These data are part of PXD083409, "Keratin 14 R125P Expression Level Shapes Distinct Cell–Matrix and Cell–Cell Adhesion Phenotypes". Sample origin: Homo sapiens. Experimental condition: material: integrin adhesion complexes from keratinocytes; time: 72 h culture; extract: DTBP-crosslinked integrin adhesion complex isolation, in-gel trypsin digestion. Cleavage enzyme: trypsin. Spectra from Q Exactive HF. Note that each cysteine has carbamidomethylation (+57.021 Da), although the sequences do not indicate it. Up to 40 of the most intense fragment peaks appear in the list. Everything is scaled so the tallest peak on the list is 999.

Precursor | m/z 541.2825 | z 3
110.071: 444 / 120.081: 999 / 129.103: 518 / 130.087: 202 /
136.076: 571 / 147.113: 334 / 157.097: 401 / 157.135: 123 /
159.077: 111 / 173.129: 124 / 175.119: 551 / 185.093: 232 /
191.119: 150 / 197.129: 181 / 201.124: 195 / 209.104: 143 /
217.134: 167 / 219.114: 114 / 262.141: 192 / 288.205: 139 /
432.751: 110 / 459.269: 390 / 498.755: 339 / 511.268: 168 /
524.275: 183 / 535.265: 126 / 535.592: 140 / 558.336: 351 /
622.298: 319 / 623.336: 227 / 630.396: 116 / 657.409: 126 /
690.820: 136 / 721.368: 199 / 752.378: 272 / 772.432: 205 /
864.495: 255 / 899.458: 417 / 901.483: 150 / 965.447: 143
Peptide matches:
  HAVEGQVEDVVGNLR	confident, 99%
Modifications: none | Calculated monoisotopic mass: 1620.8220 Da | Error: +2.3 ppm | Matched intensity: 32% | Backbone bonds with an ion: 10 of 14 | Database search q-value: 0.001 | Species: Homo sapiens | Observed mass: 1620.826 Da | Cleavage: one end was not made by the enzyme
Identified fragments: immonium H 110.071, y1+ 175.119, b2+ 209.104, b4++ 219.114, y2+ 288.205, y4+ 459.269, y5+ 558.336, b6+ 622.298, y6+ 657.409, b7+ 721.368, y7+ 772.432, y8+ 901.483, b9+ 965.447